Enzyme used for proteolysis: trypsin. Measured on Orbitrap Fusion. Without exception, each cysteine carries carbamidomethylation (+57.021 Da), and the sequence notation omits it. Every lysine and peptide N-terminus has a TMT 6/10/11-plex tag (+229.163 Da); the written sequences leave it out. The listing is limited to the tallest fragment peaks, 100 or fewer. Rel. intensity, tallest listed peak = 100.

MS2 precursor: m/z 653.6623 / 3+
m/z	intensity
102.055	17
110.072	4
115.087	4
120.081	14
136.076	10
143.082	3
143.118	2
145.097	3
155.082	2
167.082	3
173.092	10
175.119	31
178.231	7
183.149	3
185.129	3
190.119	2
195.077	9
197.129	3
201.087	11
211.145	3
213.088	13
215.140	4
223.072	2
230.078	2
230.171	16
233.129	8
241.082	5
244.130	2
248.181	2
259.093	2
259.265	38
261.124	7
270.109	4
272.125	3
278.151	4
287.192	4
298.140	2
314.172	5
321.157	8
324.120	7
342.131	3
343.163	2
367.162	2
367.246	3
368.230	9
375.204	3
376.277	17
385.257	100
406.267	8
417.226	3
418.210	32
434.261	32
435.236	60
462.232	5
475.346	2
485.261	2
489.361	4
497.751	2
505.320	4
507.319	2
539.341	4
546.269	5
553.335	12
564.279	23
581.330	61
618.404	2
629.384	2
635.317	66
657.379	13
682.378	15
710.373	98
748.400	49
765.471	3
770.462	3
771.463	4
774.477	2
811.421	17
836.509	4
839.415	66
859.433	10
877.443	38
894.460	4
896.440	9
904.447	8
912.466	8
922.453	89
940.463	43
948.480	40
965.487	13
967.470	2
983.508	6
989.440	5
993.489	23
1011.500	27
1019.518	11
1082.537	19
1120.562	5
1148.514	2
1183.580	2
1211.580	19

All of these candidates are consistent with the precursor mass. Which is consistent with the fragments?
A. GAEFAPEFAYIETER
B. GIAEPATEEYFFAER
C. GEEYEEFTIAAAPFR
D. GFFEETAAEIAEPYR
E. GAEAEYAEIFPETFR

(D)
The b and y ion matches total 2 for A, 3 for B, 2 for C, 18 for D and 2 for E.

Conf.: 99%
Annotation: y1 = 175.119; y3 = 435.236; y4 = 564.279; y5 = 635.317; y6 = 748.400; y7 = 877.443; y8 = 948.480; y9 = 1019.518; y10 = 1120.562; b1 = 287.192; b2 = 434.261; b3 = 581.330; b4 = 710.373; b5 = 839.415; b6 = 940.463; b7 = 1011.500; b8 = 1082.537; b9 = 1211.580; y2-NH3 = 321.157; y3-H2O = 417.226; y3-NH3 = 418.210; y4-H2O = 546.269; y7-H2O = 859.433; b6-H2O = 922.453; b7-H2O = 993.489; a2 = 406.267; a3 = 553.335; a4 = 682.378; a5 = 811.421; a6 = 912.466; a7 = 983.508; a9 = 1183.580; int. AA-CO = 115.087; int. AA = 143.082; int. TA-CO = 145.097; int. TA-H2O = 155.082; int. TA = 173.092; int. IA = 185.129; int. AE = 201.087; int. PY-CO = 233.129; int. EE-H2O = 241.082; int. TAA = 244.130; int. EE = 259.093; int. PY = 261.124; int. AAE = 272.125; int. AEP = 298.140; int. AEI = 314.172; Imm-E = 102.055; Imm-F = 120.081; Imm-Y = 136.076; tag ion = 230.171